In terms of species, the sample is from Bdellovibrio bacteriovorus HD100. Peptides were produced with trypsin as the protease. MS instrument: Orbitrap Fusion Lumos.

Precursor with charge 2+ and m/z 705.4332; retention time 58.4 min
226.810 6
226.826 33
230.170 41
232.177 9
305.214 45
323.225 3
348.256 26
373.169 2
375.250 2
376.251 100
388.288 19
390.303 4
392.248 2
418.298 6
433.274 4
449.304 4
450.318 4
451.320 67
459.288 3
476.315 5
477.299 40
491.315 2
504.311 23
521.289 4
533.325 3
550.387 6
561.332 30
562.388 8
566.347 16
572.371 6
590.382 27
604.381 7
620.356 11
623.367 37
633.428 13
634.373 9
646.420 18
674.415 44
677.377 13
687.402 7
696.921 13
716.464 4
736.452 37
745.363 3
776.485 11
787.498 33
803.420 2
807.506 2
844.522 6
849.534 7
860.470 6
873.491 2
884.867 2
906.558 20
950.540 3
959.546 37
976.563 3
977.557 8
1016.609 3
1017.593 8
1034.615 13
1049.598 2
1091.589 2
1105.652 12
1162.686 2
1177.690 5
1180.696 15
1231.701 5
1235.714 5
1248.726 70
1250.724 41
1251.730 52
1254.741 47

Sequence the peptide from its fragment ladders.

Precursor m/z 705.4332 at 2+ works out to 1408.852 Da neutral mass.

y series (read from the C-terminus; start 19.018, water plus a proton):
y1 451.320: +432.302 = K(+304.21)
y2 566.347: +115.027 = D
y3 623.367: +57.020 = G
y4 736.452: +113.085 = L/I
y5 849.534: +113.082 = L/I
y6 906.558: +57.024 = G
y7 1034.615: +128.057 = Q
Mass difference, last y ion to MH+: 375.24 = A with the terminal +304.21

b ions: N-terminus first, starting mass one proton (1.007):
b1 376.251: +375.244 = A with the terminal +304.21
b2 504.311: +128.060 = Q
b3 561.332: +57.021 = G
b4 674.415: +113.083 = L/I
b5 787.498: +113.083 = L/I
b6 844.522: +57.024 = G
b7 959.546: +115.024 = D
Between the last b ion and the whole peptide (MH+ - H2O): 432.30 = K(+304.21)

Matched peptide: (tmtpro)-AQGILGDK(tmtpro). Calculated mass: 1408.854 Da. Note that the steps do not separate L from I.

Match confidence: 0.99
Annotated peaks:
- 305.214: whole tag
- 348.256: a1
- 376.251: b1
- 451.320: y1
- 476.315: a2
- 504.311: b2
- 561.332: b3
- 566.347: y2
- 623.367: y3
- 646.420: a4
- 674.415: b4
- 696.921: precursor-17^2
- 736.452: y4
- 787.498: b5
- 844.522: b6
- 849.534: y5
- 906.558: y6
- 959.546: b7
- 1016.609: y7-18
- 1017.593: y7-17
- 1034.615: y7